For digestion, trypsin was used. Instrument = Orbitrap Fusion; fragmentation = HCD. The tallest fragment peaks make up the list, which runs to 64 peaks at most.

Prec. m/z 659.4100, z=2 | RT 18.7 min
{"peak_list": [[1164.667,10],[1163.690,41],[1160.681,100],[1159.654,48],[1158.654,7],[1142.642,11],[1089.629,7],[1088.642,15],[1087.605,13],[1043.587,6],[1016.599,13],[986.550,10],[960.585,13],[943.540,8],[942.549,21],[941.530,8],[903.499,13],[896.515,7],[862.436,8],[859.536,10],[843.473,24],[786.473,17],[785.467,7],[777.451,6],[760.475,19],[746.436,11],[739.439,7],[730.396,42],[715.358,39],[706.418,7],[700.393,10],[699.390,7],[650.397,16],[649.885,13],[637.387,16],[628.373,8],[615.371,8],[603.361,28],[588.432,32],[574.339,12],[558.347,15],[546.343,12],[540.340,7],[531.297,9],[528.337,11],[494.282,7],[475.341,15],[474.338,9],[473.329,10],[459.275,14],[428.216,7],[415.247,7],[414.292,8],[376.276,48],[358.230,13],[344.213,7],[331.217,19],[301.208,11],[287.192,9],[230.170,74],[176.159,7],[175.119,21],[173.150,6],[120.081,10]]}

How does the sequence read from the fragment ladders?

Precursor neutral mass is 1316.805 Da (m/z 659.4100, charge state 2+).

Here is the y series, read from the C-terminus and starting from water plus a proton (19.018):
y1 376.276: +357.258 = K(+229.16)
y2 475.341: +99.065 = V
y3 588.432: +113.091 = L/I
y5 760.475: +172.043 = perhaps D + G (order unknown)
y6 859.536: +99.061 = V
y7 960.585: +101.049 = T
Final y -> MH+: 357.23 = perhaps Q, or A + G, after taking off the terminal +229.16 (order unknown)

b ions read from the N-terminal end; the starting point is a proton (1.007):
b1 287.192: +286.185 = G with the terminal +229.16
b2 358.230: +71.038 = A
b3 459.275: +101.045 = T
b4 558.347: +99.072 = V
b5 615.371: +57.024 = G
b6 730.396: +115.025 = D
b7 843.473: +113.077 = L/I
b8 942.549: +99.076 = V
From: last b ion; to: whole peptide (MH+ - H2O); difference: 357.25 = K(+229.16)

Sequence matched: (tmt)-GATVGDIVK(tmt) (theoretical mass 1316.807 Da). Telling L from I takes more than these masses.

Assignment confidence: confident, 99%
Ions assigned:
- cleaved tag, 230.17
- y(1), 376.28
- b(6), 730.40
- y(3), 588.43
- b(7), 843.47
- b(8), 942.55
- y(5), 760.48
- prec-H2O²⁺, 650.40
- y(2), 475.34
- b(4), 558.35
- b(3), 459.28
- b(2), 358.23
- y(7), 960.59
- y(6), 859.54
- b(1), 287.19
- b(5), 615.37
- b(4)-H2O, 540.34